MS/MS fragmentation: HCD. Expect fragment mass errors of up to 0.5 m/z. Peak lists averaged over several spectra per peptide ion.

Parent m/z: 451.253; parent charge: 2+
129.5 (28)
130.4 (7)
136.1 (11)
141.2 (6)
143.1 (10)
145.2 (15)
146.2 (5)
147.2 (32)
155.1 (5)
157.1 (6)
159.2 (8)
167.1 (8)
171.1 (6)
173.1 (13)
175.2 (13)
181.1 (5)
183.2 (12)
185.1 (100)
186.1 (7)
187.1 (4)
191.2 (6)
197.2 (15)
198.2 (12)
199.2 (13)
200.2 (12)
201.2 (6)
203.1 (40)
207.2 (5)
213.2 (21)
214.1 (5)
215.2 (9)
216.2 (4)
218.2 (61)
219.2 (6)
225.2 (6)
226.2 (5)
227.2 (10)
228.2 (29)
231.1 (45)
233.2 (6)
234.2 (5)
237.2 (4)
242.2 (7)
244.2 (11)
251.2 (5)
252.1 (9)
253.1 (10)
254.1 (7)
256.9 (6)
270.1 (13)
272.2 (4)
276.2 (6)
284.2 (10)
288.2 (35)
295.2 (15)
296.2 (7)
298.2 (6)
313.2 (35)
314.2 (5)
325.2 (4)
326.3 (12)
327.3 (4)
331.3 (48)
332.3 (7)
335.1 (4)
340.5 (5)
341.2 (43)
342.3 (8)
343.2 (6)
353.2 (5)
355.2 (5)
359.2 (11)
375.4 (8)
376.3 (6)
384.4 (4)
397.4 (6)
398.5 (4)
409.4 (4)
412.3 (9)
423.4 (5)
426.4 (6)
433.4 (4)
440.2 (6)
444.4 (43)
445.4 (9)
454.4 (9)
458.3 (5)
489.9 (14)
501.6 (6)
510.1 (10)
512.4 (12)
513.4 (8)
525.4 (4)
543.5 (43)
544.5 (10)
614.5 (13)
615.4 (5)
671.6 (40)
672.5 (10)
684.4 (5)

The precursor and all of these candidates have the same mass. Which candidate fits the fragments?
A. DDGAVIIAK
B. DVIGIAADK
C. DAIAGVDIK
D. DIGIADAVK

Candidate A.

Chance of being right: 99%
Peaks accounted for:
218.2,y2
331.3,y3
231.1,b2
444.4,y4
543.5,y5
203.1,a2
671.6,y7
313.2,y3-H2O
288.2,b3
147.2,y1
213.2,b2-H2O
614.5,y6
270.1,b3-H2O
359.2,b4
672.5,y7 isotope
544.5,y5 isotope
445.4,y4 isotope
440.2,b5-H2O
458.3,b5
615.4,y6 isotope
684.4,b7